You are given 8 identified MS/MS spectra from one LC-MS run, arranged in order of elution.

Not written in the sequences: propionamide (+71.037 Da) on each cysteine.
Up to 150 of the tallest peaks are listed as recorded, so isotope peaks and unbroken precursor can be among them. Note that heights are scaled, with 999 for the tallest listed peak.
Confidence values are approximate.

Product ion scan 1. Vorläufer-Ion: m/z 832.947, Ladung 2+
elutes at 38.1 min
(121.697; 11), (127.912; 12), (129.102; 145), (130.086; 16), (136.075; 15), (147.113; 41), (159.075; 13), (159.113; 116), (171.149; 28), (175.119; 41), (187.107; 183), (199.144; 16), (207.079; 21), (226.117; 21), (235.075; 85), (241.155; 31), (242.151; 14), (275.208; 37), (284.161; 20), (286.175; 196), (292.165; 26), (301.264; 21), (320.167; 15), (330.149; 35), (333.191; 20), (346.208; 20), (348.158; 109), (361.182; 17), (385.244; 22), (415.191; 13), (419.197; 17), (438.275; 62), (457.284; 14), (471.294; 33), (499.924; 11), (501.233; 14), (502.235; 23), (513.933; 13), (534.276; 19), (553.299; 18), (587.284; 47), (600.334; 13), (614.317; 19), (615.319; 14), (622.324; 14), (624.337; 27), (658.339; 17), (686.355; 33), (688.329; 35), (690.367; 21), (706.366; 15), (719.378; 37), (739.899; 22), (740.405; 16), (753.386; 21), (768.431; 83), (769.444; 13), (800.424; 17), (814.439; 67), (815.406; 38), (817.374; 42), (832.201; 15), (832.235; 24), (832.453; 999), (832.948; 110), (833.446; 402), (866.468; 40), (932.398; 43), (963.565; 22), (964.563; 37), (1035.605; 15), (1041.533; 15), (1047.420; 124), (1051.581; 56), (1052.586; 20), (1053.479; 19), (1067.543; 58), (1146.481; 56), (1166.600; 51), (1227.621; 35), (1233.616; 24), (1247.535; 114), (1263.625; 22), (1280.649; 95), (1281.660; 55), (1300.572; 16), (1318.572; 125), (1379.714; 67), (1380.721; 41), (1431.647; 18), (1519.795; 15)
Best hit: SVVVNDGKLEADYKK
Reliability: 99%
Competing matches: none in contention
Modified residues: none; Molecular formula: C73H121N19O25; Bonds covered: 12 of 14
Peak identities:
- b3, 286.175
- b2, 187.107
- y1-H2O, 129.102
- a2, 159.113
- parent++, 832.948
- y11, 1280.649
- y12, 1379.714
- y3, 438.275
- y9, 1051.581
- y11 iso1, 1281.660
- y10, 1166.600
- y12 iso1, 1380.721
- y1, 147.113
- y7, 866.468
- y2, 275.208
- b12, 1227.621
- y5, 624.337
- y13++, 739.899
- y11-NH3, 1263.625
- b4, 385.244
- y12++, 690.367
- y6, 753.386
- y9 iso1, 1052.586
- b6, 614.317
- y4, 553.299
- y1-NH3, 130.086
- y13++ iso1, 740.405
- imm(Y), 136.075
- b6 iso1, 615.319
- int(NDGK), 415.191

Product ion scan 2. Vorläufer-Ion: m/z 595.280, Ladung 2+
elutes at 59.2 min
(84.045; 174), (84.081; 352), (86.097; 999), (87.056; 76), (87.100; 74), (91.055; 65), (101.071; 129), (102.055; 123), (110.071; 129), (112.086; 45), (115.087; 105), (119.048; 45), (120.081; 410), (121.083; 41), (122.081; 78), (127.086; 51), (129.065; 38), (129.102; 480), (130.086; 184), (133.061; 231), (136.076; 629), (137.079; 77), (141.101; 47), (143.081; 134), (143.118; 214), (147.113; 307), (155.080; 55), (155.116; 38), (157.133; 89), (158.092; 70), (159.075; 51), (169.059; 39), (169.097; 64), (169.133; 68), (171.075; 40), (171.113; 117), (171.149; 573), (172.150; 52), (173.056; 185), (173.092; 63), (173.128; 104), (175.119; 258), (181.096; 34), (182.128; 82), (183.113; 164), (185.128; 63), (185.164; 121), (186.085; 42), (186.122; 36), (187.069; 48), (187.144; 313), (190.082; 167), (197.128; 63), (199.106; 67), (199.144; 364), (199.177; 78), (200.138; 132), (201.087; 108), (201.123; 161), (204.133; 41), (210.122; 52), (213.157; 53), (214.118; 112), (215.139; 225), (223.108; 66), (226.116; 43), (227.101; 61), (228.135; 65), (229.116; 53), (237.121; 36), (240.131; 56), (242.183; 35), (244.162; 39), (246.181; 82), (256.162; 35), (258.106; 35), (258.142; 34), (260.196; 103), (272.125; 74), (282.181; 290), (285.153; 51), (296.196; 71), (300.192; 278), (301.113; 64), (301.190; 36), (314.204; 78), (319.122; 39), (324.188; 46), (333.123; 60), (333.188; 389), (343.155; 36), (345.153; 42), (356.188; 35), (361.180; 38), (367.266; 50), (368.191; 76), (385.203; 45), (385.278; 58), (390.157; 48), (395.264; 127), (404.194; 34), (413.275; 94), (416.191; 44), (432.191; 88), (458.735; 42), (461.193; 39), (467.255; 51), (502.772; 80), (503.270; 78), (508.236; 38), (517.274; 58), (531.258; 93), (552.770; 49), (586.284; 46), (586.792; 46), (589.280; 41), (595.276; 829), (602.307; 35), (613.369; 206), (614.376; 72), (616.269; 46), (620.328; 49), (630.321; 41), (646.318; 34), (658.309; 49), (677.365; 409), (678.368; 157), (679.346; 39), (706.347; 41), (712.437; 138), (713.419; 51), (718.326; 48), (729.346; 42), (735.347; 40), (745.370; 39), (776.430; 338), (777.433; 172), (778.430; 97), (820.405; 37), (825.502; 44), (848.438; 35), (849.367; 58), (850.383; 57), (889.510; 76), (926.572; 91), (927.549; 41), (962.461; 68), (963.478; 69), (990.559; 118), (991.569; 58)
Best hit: AAAMAAELAADGQ
Reliability: 90%
Competing matches: none in contention
Modified residues: none; Molecular formula: C48H80N14O19S; Bonds covered: 8 of 12
Peak identities:
- imm(L/I), 86.097
- parent++, 595.276
- imm(E-H2O), 84.045
- b2, 143.081
- imm(Q), 101.071
- imm(E), 102.055
- b3, 214.118
- a2, 115.087
- imm(L/I) iso1, 87.100
- y3-H2O, 301.113
- y4, 390.157
- y2-NH3, 187.069
- b7, 616.269
- b5, 416.191
- b8, 729.346
- y2-H2O, 186.085
- b4, 345.153
- y5, 461.193
- y3, 319.122
- y1-H2O, 129.065
- a3, 186.122

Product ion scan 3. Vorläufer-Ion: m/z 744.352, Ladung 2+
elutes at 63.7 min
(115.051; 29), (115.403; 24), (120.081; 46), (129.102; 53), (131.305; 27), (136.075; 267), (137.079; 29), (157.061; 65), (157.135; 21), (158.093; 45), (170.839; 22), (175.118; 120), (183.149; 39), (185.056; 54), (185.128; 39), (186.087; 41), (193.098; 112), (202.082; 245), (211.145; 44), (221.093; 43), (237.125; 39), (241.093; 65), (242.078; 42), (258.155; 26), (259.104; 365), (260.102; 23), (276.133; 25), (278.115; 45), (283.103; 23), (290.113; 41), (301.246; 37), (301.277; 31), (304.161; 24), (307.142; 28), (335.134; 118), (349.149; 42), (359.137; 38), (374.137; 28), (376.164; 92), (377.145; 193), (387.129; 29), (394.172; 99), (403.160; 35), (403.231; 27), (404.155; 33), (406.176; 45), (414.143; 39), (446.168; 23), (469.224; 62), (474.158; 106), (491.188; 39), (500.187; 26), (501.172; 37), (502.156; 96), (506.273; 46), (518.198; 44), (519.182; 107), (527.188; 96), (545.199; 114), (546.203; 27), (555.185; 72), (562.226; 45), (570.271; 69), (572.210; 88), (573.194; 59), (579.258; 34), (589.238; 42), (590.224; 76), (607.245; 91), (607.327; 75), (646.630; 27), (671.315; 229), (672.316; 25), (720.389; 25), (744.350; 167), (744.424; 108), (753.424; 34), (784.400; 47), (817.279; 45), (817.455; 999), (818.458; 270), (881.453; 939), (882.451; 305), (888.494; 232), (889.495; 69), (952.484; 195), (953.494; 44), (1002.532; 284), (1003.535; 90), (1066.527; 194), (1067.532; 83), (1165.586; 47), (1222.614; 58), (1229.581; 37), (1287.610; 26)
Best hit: SNGYNAPITTFM[Oxidation]R
Reliability: 99%
Competing matches: none in contention
Modified residues: oxidation on M12; Molecular formula: C64H98N18O21S; Bonds covered: 10 of 12
Peak identities:
- y7-CH4SO, 817.455
- y7, 881.453
- b3, 259.104
- y7 iso1, 882.451
- y9-CH4SO, 1002.532
- y7-CH4SO iso1, 818.458
- imm(Y), 136.075
- b2, 202.082
- y8-CH4SO, 888.494
- y5, 671.315
- y8, 952.484
- y9, 1066.527
- parent++, 744.350
- y1, 175.118
- int(NGY), 335.134
- int(GY-CO), 193.098
- b5-NH3, 519.182
- b6, 607.245
- y9-CH4SO iso1, 1003.535
- y9 iso1, 1067.532
- b6-NH3, 590.224
- y8-CH4SO iso1, 889.495
- y4, 570.271
- b3-H2O, 241.093
- y3, 469.224
- y11-CH4SO, 1222.614
- b2-NH3, 185.056
- y6, 784.400
- imm(F), 120.081
- y4-CH4SO, 506.273
- int(YN), 278.115
- y1-NH3, 158.093
- y8 iso1, 953.494
- b5-H2O, 518.198
- int(PI), 211.145
- int(GY), 221.093
- b6-H2O, 589.238
- int(YNA), 349.149
- b3-NH3, 242.078
- int(NA), 186.087
- int(PI-CO), 183.149
- y10, 1229.581
- b4-H2O, 404.155
- imm(Y) iso1, 137.079
- y2-CH4SO, 258.155
- y5 iso1, 672.316

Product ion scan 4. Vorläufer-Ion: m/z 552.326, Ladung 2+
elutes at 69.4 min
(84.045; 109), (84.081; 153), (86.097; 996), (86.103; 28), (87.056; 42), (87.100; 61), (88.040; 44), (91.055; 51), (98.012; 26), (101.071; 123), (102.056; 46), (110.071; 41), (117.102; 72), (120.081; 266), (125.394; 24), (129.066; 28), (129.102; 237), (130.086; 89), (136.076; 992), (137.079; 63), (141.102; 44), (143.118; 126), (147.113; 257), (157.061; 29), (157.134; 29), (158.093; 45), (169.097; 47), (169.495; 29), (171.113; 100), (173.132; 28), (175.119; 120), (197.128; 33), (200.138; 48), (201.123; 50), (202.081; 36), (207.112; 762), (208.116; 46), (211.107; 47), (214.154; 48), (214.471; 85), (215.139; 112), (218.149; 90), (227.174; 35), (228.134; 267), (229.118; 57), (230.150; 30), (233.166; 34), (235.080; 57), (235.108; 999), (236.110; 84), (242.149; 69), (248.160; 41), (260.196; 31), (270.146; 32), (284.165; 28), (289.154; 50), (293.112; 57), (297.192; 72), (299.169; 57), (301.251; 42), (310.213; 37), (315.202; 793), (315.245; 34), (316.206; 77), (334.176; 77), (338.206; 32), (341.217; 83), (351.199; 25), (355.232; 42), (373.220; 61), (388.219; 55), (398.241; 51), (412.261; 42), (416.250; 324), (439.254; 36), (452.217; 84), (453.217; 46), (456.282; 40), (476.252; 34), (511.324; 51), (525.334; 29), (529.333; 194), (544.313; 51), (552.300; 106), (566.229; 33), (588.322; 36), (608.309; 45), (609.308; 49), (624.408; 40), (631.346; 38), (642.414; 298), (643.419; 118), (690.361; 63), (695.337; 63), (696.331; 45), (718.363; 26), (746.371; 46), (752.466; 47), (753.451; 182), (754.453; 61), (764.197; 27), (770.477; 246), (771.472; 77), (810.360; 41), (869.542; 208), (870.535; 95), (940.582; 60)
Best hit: YAVQLLTPAK
Reliability: 99%
Competing matches: none in contention
Modified residues: none; Molecular formula: C52H86N12O14; Bonds covered: 9 of 9
Peak identities:
- b2, 235.108
- imm(L/I), 86.097
- imm(Y), 136.076
- y3, 315.202
- a2, 207.112
- y4, 416.250
- y6, 642.414
- int(VQ), 228.134
- y1, 147.113
- y7, 770.477
- y1-H2O, 129.102
- y8, 869.542
- y5, 529.333
- y7-NH3, 753.451
- imm(K-NH3), 84.081
- int(AV-CO), 143.118
- imm(Q), 101.071
- y6 iso1, 643.419
- int(LT), 215.139
- imm(Q-NH3), 84.045
- int(AV), 171.113
- y2, 218.149
- y1-NH3, 130.086
- b2 iso1, 236.110
- int(VQL), 341.217
- y3 iso1, 316.206
- b3, 334.176
- y3-H2O, 297.192
- int(QL), 242.149
- imm(Y) iso1, 137.079
- y7-NH3 iso1, 754.453
- imm(L/I) iso1, 87.100
- y9, 940.582
- int(AVQ), 299.169
- y5-H2O, 511.324
- y4-H2O, 398.241
- y2-NH3, 201.123
- int(QL-CO), 214.154
- y2-H2O, 200.138
- int(PA), 169.097
- y7-H2O, 752.466
- a2 iso1, 208.116
- int(PA-CO), 141.102
- int(QLL), 355.232
- int(QLLT), 456.282
- y6-H2O, 624.408
- int(LL), 227.174
- int(LT-H2O), 197.128
- int(TPA), 270.146

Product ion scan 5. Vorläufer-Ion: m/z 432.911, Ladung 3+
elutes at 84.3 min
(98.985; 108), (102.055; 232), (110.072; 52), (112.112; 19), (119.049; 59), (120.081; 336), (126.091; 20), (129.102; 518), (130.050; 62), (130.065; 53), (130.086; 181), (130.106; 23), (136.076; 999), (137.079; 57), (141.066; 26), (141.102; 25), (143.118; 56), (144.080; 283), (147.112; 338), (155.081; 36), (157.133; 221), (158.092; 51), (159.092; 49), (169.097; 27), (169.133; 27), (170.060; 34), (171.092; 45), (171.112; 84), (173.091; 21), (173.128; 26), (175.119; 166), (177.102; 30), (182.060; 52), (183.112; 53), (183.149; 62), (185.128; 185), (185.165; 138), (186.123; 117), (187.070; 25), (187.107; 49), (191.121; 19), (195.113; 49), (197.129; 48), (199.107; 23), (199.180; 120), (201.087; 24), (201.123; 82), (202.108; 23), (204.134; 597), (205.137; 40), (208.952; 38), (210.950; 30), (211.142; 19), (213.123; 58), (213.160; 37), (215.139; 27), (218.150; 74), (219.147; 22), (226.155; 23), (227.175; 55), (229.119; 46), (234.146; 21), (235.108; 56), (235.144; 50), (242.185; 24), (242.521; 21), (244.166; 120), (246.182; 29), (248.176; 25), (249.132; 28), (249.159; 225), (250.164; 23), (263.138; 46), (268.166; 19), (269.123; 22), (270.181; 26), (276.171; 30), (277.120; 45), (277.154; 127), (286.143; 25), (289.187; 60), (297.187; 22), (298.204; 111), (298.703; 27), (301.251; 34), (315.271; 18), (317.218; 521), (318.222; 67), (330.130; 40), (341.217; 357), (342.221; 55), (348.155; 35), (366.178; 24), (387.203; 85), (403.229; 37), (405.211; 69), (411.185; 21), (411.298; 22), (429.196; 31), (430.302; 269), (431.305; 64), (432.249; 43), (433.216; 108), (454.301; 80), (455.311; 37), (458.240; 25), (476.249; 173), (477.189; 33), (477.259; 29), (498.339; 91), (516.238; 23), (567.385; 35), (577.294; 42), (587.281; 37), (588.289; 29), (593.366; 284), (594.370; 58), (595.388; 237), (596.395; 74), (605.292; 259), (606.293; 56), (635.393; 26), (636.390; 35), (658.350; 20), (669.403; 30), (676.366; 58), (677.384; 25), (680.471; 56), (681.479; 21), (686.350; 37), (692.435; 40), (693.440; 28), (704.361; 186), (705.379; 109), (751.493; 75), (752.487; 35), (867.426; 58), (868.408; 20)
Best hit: KFEAEVYILGK
Reliability: 99%
Competing matches: none in contention
Modified residues: none; Molecular formula: C62H97N13O17; Bonds covered: 9 of 10
Peak identities:
- imm(Y), 136.076
- y2, 204.134
- y3, 317.218
- y1-H2O, 129.102
- y1, 147.112
- imm(F), 120.081
- y5, 593.366
- y4, 430.302
- b5, 605.292
- imm(E), 102.055
- int(YI-CO), 249.159
- b6, 704.361
- y1-NH3, 130.086
- b4, 476.249
- int(YI), 277.154
- int(IL-CO), 199.180
- y2-H2O, 186.123
- b3-H2O, 387.203
- int(LG), 171.112
- int(EV-CO), 201.123
- b3, 405.211
- y3 iso1, 318.222
- y4 iso1, 431.305
- b7, 867.426
- a6, 676.366
- y5 iso1, 594.370
- imm(Y) iso1, 137.079
- b5 iso1, 606.293
- int(LG-CO), 143.118
- int(IL), 227.175
- int(VY-CO), 235.144
- y2-NH3, 187.107
- int(VY), 263.138
- int(EV), 229.119
- int(FE), 277.120
- a5, 577.294
- int(EAE), 330.130
- y2 iso1, 205.137
- y6, 692.435
- b5-H2O, 587.281
- b6-H2O, 686.350
- int(FEA), 348.155
- int(EAEV), 429.196
- b2, 276.171
- b5-H2O iso1, 588.289
- y6 iso1, 693.440
- b4-H2O, 458.240
- a2, 248.176
- int(EA), 201.087
- int(YI-CO) iso1, 250.164
- y5++, 297.187
- int(EA-CO), 173.091

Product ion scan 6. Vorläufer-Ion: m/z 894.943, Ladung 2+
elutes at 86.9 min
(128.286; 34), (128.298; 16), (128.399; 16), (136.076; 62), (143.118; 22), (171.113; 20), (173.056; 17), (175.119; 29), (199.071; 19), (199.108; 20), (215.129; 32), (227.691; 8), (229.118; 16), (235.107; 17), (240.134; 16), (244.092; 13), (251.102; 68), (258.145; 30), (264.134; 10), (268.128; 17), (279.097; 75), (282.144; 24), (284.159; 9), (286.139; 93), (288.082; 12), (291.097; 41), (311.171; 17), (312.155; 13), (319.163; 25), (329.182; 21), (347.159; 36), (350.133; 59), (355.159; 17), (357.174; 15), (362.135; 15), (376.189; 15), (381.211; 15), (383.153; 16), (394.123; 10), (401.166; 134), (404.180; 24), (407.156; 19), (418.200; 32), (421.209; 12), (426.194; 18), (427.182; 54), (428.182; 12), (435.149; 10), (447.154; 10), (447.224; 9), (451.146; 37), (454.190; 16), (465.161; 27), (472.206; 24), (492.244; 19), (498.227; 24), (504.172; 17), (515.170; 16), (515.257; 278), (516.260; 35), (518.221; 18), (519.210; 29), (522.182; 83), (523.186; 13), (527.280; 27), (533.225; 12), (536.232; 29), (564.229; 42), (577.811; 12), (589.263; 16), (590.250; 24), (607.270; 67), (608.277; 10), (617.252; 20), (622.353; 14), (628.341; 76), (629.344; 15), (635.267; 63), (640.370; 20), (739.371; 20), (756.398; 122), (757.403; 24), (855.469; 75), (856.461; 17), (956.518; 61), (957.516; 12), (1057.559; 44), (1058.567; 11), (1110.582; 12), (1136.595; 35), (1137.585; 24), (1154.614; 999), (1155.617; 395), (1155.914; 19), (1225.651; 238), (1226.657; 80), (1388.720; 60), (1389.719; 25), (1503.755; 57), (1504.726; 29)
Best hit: DGIDYAPTTVQLPGGER
Reliability: 99%
Competing matches: none in contention
Modified residues: none; Molecular formula: C77H121N21O28; Bonds covered: 13 of 16
Peak identities:
- y11, 1154.614
- y11 iso1, 1155.617
- y5, 515.257
- y12, 1225.651
- b4, 401.166
- y7, 756.398
- b3, 286.139
- y12 iso1, 1226.657
- y6, 628.341
- int(DY), 279.097
- y8, 855.469
- int(DY-CO), 251.102
- a6, 607.270
- b6, 635.267
- imm(Y), 136.076
- y9, 956.518
- y13, 1388.720
- int(DYA), 350.133
- y14, 1503.755
- y10, 1057.559
- b5, 564.229
- y11-H2O, 1136.595
- y5 iso1, 516.260
- y4, 418.200
- a3, 258.145
- y1, 175.119
- a5, 536.232
- int(PTTVQ), 527.280
- y13 iso1, 1389.719
- y5-NH3, 498.227
- y7 iso1, 757.403
- int(GI-CO), 143.118
- int(TVQ), 329.182
- b6-H2O, 617.252
- int(GI), 171.113
- int(PTTVQL), 640.370
- y7-NH3, 739.371
- int(PT), 199.108
- b2, 173.056
- b3-H2O, 268.128
- int(YA), 235.107
- int(TVQ-H2O), 311.171
- b4-H2O, 383.153
- int(ID), 229.118
- y6 iso1, 629.344
- int(GGE), 244.092
- y9 iso1, 957.516
- y11++, 577.811
- y10 iso1, 1058.567
- a6 iso1, 608.277

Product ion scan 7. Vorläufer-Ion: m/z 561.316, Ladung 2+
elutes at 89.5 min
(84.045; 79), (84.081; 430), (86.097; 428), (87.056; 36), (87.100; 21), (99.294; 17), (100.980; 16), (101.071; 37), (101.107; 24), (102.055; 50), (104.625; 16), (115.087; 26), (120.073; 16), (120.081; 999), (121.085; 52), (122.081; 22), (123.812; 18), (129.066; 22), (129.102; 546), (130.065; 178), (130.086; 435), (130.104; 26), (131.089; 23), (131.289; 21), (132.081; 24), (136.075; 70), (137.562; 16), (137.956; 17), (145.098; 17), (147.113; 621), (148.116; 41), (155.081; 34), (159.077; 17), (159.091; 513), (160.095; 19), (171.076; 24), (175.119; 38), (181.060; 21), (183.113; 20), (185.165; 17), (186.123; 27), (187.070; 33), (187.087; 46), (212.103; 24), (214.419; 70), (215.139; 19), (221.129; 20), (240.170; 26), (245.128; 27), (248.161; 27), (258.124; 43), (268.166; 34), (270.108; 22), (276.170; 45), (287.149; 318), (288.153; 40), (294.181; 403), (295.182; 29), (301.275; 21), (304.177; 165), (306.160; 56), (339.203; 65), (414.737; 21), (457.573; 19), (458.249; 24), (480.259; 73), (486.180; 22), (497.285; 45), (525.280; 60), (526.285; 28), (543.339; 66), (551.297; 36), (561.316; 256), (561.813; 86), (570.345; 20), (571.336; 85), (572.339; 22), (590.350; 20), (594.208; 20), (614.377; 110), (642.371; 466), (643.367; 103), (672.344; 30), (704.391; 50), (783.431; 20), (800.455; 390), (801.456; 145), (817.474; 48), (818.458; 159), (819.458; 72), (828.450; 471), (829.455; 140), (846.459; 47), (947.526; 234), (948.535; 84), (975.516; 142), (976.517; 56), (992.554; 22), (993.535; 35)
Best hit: FRPGIAWFK
Reliability: 99%
Competing matches: none in contention
Modified residues: none; Molecular formula: C57H80N14O10; Bonds covered: 6 of 8
Peak identities:
- imm(F), 120.081
- y1, 147.113
- y1-H2O, 129.102
- imm(W), 159.091
- b7, 828.450
- b6, 642.371
- y1-NH3, 130.086
- imm(K-NH3), 84.081
- imm(L/I), 86.097
- y2, 294.181
- a7, 800.455
- b2-NH3, 287.149
- parent++, 561.316
- a8, 947.526
- b2, 304.177
- y7, 818.458
- a7 iso1, 801.456
- b8, 975.516
- b7 iso1, 829.455
- a6, 614.377
- parent++ iso1, 561.813
- b5, 571.336
- a8 iso1, 948.535
- y3, 480.259
- y7 iso1, 819.458
- a5, 543.339
- int(PGIA), 339.203
- int(PGIAW), 525.280
- b8 iso1, 976.517
- imm(F) iso1, 121.085
- y2-H2O, 276.170
- int(AW), 258.124
- y1 iso1, 148.116
- b2-NH3 iso1, 288.153
- y4, 551.297
- int(PG), 155.081
- int(PGI), 268.166
- int(PGIAWF), 672.344
- y2 iso1, 295.182
- int(PGIAW) iso1, 526.285
- y1-H2O iso1, 130.104
- b4, 458.249
- imm(K), 101.107
- y1-NH3 iso1, 131.089
- b5 iso1, 572.339
- imm(L/I) iso1, 87.100
- imm(W) iso1, 160.095

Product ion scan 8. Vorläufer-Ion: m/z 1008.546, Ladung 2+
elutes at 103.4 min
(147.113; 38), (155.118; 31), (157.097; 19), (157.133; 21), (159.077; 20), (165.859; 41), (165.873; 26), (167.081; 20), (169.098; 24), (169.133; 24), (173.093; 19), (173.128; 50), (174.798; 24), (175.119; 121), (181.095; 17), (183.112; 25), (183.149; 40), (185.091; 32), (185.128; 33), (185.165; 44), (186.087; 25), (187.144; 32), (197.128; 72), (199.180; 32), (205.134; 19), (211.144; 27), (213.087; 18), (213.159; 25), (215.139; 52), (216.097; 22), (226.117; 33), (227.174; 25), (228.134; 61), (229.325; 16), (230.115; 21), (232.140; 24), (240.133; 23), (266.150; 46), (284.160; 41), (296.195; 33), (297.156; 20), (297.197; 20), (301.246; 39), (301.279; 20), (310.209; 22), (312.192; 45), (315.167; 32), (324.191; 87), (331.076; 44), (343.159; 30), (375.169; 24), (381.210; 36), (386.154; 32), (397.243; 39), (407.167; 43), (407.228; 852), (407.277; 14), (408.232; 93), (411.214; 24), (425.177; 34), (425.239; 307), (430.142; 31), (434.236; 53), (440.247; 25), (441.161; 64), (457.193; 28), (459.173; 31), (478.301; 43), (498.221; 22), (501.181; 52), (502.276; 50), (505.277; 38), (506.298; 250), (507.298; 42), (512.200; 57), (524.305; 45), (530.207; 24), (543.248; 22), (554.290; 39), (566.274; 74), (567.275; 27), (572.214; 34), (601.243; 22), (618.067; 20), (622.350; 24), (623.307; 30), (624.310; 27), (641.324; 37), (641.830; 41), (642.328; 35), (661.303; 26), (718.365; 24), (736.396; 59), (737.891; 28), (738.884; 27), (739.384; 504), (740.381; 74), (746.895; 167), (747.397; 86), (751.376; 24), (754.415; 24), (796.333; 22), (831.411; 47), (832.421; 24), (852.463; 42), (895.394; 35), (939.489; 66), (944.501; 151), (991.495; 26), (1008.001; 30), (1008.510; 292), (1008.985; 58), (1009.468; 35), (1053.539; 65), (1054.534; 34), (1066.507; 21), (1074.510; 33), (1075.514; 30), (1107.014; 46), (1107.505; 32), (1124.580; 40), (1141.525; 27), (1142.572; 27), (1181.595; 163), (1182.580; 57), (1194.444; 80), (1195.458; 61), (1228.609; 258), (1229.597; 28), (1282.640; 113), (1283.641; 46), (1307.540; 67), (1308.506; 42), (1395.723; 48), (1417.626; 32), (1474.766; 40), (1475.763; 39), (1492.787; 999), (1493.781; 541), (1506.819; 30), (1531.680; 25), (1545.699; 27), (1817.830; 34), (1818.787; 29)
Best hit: [Gln->pyro-Glu]-QVITVPLTGANSIPHATTGR
Reliability: 99%
Competing matches: none in contention
Modified residues: cyclisation to pyroglutamate on the N-terminus; Molecular formula: C88H146N26O28; Bonds covered: 15 of 19
Peak identities:
- y15, 1492.787
- b4-H2O, 407.228
- y15 iso1, 1493.781
- y7, 739.384
- b4, 425.239
- b5-H2O, 506.298
- y15++, 746.895
- y12, 1181.595
- y1, 175.119
- y13, 1282.640
- b4-H2O iso1, 408.232
- b3, 324.191
- y15++ iso1, 747.397
- y7 iso1, 740.381
- int(VP), 197.128
- y9, 939.489
- y10, 1053.539
- y4, 434.236
- int(IT), 215.139
- y14, 1395.723
- y13 iso1, 1283.641
- int(PLT), 312.192
- b5, 524.305
- int(VI-CO), 185.165
- b5-H2O iso1, 507.298
- y8, 852.463
- y13++, 641.830
- y11, 1124.580
- int(PL-CO), 183.149
- y15-H2O, 1474.766
- int(PLTGAN), 554.290
- a4, 397.243
- y15-H2O iso1, 1475.763
- y5, 505.277
- y13++ iso1, 642.328
- y10 iso1, 1054.534
- a3, 296.195
- int(IT-CO), 187.144
- int(NSI), 315.167
- y15-H2O++, 737.891
- int(PL), 211.144
- a2, 183.112
- int(AN), 186.087
- int(PLTGA), 440.247
- int(VI), 213.159
- y2, 232.140
- int(VP-CO), 169.133
- int(VPL), 310.209
- int(TGA), 230.115
- int(NSI-H2O), 297.156
- int(TG), 159.077
- int(AT), 173.093

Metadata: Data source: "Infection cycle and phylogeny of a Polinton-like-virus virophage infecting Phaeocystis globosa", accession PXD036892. Sample conditions: method: Q Exactive HF. The protein sample was treated with trypsin for digestion. The technique used to fragment the peptides was HCD.